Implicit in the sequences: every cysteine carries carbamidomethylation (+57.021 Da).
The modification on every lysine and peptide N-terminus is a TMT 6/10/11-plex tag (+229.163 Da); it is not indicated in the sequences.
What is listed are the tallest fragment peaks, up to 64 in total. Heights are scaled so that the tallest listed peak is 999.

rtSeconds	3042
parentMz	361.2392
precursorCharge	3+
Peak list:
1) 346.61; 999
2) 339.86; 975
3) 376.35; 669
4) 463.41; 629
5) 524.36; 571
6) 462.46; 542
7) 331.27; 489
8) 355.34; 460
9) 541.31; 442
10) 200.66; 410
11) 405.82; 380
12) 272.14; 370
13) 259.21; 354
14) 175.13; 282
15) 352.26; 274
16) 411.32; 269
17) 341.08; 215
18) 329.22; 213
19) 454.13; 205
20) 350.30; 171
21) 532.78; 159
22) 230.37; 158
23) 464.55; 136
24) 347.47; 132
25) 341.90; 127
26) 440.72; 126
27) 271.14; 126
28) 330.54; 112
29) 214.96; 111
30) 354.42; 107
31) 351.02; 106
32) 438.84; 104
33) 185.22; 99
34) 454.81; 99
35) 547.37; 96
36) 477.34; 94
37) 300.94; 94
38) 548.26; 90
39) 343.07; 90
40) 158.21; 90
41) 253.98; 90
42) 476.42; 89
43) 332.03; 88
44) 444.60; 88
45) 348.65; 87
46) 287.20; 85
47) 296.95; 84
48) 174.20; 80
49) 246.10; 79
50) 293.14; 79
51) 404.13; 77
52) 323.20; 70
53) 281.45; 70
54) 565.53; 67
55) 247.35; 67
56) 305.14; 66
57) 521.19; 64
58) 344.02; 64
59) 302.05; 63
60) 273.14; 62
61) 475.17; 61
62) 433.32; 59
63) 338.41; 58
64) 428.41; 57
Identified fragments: y1 at 175.13, y2 at 272.14, y6++ at 376.35, b1 at 331.27, b5++ at 405.82, y4 or b3 at 541.31, precursor-H2O+++ at 355.34
Candidate: TPLLRPR [80%] / TIPRLPR [15%]
More than one peptide fits the precursor and some of the fragments.
Precursor neutral mass: 1080.696 Da

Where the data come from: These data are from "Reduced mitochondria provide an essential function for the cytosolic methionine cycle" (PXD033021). The sample was taken from Paratrimastix pyriformis. The study maps the subcellular proteome of the free-living anaerobic flagellate Paratrimastix pyriformis, which has reduced mitochondria, using LOPIT. Differential centrifugation fractions were TMT-labelled, pooled into one multiplex and split into high-pH reversed-phase fractions, to assign proteins to organelles including those of one-carbon folate metabolism. Experimental condition: material: cells; tmt channels: differential centrifugation subcellular fractions (LOPIT). The digesting enzyme was trypsin. The spectra come from Orbitrap Fusion, and fragmentation was by CID. Fragment tolerance: 0.5 m/z.